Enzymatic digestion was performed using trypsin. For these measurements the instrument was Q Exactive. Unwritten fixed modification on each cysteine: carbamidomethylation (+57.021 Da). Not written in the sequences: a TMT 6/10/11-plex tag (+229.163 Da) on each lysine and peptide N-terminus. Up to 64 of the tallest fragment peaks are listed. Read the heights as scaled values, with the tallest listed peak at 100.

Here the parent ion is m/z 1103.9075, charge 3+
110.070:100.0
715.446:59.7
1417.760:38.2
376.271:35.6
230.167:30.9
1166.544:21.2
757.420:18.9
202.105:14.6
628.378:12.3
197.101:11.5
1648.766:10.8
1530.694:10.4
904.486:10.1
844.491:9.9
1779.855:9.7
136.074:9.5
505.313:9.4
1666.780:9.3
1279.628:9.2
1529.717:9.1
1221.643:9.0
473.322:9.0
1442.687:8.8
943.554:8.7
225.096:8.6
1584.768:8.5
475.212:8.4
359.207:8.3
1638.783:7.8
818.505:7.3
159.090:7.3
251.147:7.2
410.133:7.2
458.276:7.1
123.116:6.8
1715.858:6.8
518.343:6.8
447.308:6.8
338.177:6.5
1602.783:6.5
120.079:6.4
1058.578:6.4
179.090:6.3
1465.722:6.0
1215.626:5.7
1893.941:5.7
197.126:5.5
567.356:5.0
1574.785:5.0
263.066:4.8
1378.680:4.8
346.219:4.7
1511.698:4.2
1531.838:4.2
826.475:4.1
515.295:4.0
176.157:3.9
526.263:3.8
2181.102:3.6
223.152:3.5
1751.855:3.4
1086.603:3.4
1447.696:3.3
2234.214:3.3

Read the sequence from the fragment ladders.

The precursor ion (m/z 1103.9075, charge 3+) has a neutral mass of 3308.701 Da.

y series from the C-terminal end, starting value H2O + H+ (19.018):
y1 376.271: +357.253 = K(+229.16)
y2 505.313: +129.042 = E
y4 715.446: +210.133 = possibly L/I + P
y5 844.491: +129.045 = E
y6 943.554: +99.063 = V
y7 1058.578: +115.024 = D
y8 1221.643: +163.065 = Y
y10 1417.760: +196.117 = possibly P + V
Whole peptide (MH+) minus the last y ion: 1891.95 = a gap, not read here

b ladder, read from the N-terminal end, beginning with a proton (1.007):
b1 359.207: +358.200 = E with the terminal +229.16
b2 458.276: +99.069 = V
b3 515.295: +57.019 = G
b4 628.378: +113.083 = L/I
b5 757.420: +129.042 = E
b6 904.486: +147.066 = F
b8 1166.544: +262.058 = possibly D + M(+15.99)
b9 1279.628: +113.084 = L/I
b10 1442.687: +163.059 = Y
b11 1529.717: +87.030 = S
b12 1666.780: +137.063 = H
b13 1779.855: +113.075 = L/I

b 1779.855 plus y 1417.760 differs from the neutral mass plus two protons by 113.10 = L/I

Result: EVGLEF(262.058 Da)LYSHLL(196.117 Da)YDVE(210.133 Da)EK, incomplete where a mass is shown. L is written for L/I.

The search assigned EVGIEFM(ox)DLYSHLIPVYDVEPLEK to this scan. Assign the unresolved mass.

262.058: M(ox)D, 262.062 by calculation
196.117: PV, 196.121 by calculation
210.133: PL, 210.137 by calculation
Its calculated mass is 3308.730 Da, and the precursor gives 3308.701.

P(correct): 99%
What each peak is: 110.07 = H immonium | 120.08 = F immonium | 136.07 = Y immonium | 197.10 = internal SH-CO | 197.13 = internal PV | 223.15 = internal HL-CO | 225.10 = internal SH | 230.17 = whole tag | 251.15 = internal HL | 263.07 = internal M(ox)D | 338.18 = internal SHL | 359.21 = b1 | 376.27 = y1 | 410.13 = internal FM(ox)D | 458.28 = b2 | 475.21 = internal PVYD | 505.31 = y2 | 515.30 = b3 | 628.38 = b4 | 715.45 = y4 | 757.42 = b5 | 826.48 = y5-H2O | 844.49 = y5 | 904.49 = b6 | 943.55 = y6 | 1058.58 = y7 | 1166.54 = b8 | 1215.63 = b9-CH4SO | 1221.64 = y8 | 1279.63 = b9 | 1417.76 = y10 | 1442.69 = b10 | 1465.72 = b11-CH4SO | 1511.70 = b11-H2O | 1529.72 = b11 | 1602.78 = b12-CH4SO | 1638.78 = a12 | 1648.77 = b12-H2O | 1666.78 = b12 | 1715.86 = b13-CH4SO | 1751.86 = a13 | 1779.86 = b13